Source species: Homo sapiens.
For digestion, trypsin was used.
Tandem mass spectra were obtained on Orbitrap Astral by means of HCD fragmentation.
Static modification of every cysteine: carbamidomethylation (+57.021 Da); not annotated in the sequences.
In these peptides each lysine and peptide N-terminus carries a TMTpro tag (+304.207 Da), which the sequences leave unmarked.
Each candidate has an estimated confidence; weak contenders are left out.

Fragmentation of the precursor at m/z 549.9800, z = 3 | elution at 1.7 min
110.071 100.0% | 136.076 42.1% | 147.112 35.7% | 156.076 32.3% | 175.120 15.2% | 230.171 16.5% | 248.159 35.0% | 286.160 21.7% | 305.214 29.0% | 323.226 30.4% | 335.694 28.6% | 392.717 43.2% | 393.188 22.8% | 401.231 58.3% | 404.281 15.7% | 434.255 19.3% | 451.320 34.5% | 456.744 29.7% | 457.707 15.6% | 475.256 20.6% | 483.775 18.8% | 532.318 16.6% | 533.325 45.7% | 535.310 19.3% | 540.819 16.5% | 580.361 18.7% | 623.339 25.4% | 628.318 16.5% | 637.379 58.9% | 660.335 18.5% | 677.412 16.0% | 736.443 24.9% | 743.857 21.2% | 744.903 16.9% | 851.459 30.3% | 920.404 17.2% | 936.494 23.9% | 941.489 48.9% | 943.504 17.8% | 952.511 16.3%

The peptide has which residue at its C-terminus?
The residue is lysine (K).

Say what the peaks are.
{"110.071": "Imm-H", "305.214": "tag ion", "335.694": "b3++", "392.717": "b4++", "404.281": "b1+", "451.320": "y1+", "456.744": "b5++", "533.325": "b2+", "580.361": "y2+", "637.379": "y3+", "736.443": "y4+"}

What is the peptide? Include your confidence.
- VEHNQVGEK [99%]

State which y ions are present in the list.
y1, y2, y3 and y4.